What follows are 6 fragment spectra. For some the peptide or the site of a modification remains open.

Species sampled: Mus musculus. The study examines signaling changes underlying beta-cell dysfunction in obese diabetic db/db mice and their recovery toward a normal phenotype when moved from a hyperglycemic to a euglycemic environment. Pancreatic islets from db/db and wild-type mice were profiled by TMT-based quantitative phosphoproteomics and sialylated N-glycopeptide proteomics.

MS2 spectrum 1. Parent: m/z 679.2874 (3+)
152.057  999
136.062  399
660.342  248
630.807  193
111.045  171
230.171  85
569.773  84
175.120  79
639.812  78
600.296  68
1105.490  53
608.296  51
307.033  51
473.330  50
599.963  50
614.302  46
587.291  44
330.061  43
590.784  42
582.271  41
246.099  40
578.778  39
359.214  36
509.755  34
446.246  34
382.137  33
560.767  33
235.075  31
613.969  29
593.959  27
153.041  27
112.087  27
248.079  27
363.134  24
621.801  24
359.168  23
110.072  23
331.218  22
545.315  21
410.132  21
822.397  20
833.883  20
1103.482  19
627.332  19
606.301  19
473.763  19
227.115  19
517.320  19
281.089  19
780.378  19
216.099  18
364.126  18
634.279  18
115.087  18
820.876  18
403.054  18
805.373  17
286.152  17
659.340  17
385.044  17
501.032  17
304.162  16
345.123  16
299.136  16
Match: (tmt)-ESVDSRDSS(ph)HS(ph)RER
Match confidence: 25%
Also possible: (tmt)-ESVDSRDS(ph)SHS(ph)RER (25%); (tmt)-ESVDSRDS(ph)S(ph)HSRER (20%); (tmt)-ESVDS(ph)RDSSHS(ph)RER (10%)
Too few site-determining ions to place the modification firmly.
Organism: Mus musculus
Peaks accounted for for the first candidate: 110.07 (Imm-H) | 112.09 (Imm-R-NH3) | 175.12 (y1) | 230.17 (whole tag) | 286.15 (y2-H2O) | 304.16 (y2) | 331.22 (a1) | 359.21 (b1) | 446.25 (b2) | 509.76 (b7++) | 517.32 (a3) | 545.32 (b3) | 660.34 (b4)

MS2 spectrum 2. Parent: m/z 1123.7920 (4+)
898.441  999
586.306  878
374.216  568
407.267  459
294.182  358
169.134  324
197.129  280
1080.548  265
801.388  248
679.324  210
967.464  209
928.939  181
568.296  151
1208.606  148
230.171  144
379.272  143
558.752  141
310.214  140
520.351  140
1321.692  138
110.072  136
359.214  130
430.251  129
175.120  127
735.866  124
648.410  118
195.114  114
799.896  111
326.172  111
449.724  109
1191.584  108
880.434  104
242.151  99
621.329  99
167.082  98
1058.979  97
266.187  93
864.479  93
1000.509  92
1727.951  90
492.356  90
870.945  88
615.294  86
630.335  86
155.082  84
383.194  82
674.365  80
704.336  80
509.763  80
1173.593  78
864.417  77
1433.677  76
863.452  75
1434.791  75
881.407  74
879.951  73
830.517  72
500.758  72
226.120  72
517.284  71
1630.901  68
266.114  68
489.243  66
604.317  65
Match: (tmt)-EASS(ph)PPTHIQLQEEMEPVEGPAPPVLIQLS(ph)PPNTDAGAR
Match confidence: 70%
Also possible: (tmt)-EASSPPT(ph)HIQLQEEMEPVEGPAPPVLIQLS(ph)PPNTDAGAR (25%)
Too few site-determining ions to place the modification firmly.
Organism: Mus musculus
Peaks accounted for for the first candidate: 110.07 (Imm-H) | 155.08 (GP internal) | 169.13 (PV-CO internal) | 175.12 (y1) | 195.11 (PP internal) | 197.13 (PV internal) | 226.12 (GPA internal) | 230.17 (whole tag) | 242.15 (IQ internal) | 294.18 (PPV internal) | 310.21 (PVL internal) | 326.17 (EPV internal) | 359.21 (b1) | 374.22 (y4) | 383.19 (PVEG internal) | 407.27 (PPVL internal) | 430.25 (b2) | 449.72 (y9++) | 489.24 (y5) | 509.76 (b8-H3PO4++) | 517.28 (b3) | 520.35 (PPVLI internal) | 558.75 (b8++) | 586.31 (b4-H3PO4) | 615.29 (b9++) | 630.34 (b10-H3PO4++) | 648.41 (PPVLIQ internal) | 674.37 (PPTHIQ internal) | 679.32 (b10++) | 704.34 (y7) | 735.87 (b11++) | 799.90 (b12++) | 801.39 (y8) | 864.42 (b13++) | 864.48 (y17-H3PO4++) | 879.95 (b14-H3PO4++) | 880.43 (y9-H2O) | 881.41 (y9-NH3) | 898.44 (y9) | 928.94 (b14++) | 967.46 (y10-H3PO4) | 1058.98 (b16++) | 1080.55 (y11-H3PO4) | 1208.61 (y12-H3PO4) | 1321.69 (y13-H3PO4) | 1630.90 (y16-H3PO4) | 1727.95 (y17-H3PO4)

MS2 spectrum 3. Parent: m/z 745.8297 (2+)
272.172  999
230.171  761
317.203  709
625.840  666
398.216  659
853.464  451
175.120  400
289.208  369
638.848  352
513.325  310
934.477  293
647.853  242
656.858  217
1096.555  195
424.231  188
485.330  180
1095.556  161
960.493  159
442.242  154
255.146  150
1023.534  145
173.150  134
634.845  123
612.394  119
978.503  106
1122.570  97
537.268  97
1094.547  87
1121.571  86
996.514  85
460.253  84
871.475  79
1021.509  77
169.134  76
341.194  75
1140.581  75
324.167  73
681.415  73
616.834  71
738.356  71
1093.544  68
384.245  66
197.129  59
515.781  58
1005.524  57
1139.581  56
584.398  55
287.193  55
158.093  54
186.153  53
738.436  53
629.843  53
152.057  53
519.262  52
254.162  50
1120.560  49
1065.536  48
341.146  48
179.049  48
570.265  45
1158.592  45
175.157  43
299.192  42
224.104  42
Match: (tmt)-SPVVS(ph)GDTS(ph)PR
Match confidence: 98%
Also possible: none close
Monoisotopic mass: 1489.6418 Da
Share of listed intensity explained: 46%
Cleavages seen: 5 of 10
Organism: Mus musculus
Peaks accounted for: 158.09 (y1-NH3) | 175.12 (y1) | 230.17 (whole tag) | 254.16 (y2-H2O) | 255.15 (y2-NH3) | 272.17 (y2) | 289.21 (a1) | 317.20 (b1) | 341.19 (y3-H3PO4) | 442.24 (y4-H3PO4) | 485.33 (a3) | 513.33 (b3) | 584.40 (a4) | 612.39 (b4) | 681.42 (b5-H3PO4) | 738.44 (b6-H3PO4) | 853.46 (b7-H3PO4)

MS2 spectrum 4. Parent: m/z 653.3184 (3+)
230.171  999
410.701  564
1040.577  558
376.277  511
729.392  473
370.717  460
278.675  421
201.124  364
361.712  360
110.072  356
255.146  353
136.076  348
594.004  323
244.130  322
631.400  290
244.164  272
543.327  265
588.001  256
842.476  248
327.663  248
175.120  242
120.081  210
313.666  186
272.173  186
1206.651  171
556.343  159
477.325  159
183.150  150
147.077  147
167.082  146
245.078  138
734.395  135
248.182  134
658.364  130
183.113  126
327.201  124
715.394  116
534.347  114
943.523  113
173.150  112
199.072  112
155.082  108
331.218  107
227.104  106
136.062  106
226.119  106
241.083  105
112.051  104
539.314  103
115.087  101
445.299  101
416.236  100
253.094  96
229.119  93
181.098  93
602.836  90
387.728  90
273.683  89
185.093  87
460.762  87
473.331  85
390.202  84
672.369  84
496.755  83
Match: (tmt)-TRS(ph)PS(ph)PTLGESLAPR
Match confidence: 99%
Also possible: none close
Monoisotopic mass: 1956.9274 Da
Share of listed intensity explained: 42%
Cleavages seen: 11 of 14
Organism: Mus musculus
Peaks accounted for: 175.12 (y1) | 230.17 (whole tag) | 244.16 (b2++) | 255.15 (y2-NH3) | 272.17 (y2) | 278.68 (b3-H3PO4++) | 327.20 (b4-H3PO4++) | 327.66 (b3++) | 331.22 (b1) | 410.70 (b5-H3PO4++) | 543.33 (y5) | 556.34 (b3-H3PO4) | 672.37 (y6) | 729.39 (y7) | 842.48 (y8) | 943.52 (y9) | 1040.58 (y10) | 1206.65 (y12-H3PO4)

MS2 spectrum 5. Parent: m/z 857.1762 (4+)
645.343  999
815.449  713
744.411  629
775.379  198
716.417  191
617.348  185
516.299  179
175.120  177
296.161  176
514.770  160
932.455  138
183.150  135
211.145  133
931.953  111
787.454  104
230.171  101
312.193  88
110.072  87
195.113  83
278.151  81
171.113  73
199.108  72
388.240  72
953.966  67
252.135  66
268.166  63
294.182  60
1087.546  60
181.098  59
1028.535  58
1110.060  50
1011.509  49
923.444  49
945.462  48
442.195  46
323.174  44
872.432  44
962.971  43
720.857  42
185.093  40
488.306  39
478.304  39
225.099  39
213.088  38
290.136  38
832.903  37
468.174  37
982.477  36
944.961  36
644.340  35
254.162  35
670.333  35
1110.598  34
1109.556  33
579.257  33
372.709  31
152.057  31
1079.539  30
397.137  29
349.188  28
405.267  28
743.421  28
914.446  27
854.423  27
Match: no peptide assigned

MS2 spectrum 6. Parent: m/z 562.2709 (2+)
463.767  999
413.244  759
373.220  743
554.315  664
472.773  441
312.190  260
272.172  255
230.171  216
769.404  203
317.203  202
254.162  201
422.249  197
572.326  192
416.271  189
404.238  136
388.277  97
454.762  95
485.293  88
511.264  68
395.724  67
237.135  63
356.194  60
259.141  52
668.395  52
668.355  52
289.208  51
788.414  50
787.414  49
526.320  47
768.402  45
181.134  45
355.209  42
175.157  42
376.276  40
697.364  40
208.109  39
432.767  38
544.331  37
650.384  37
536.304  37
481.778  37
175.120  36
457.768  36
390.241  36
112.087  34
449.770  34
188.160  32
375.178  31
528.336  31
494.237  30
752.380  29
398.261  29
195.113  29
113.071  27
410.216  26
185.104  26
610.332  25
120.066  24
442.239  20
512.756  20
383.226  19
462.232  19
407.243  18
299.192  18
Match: no confident match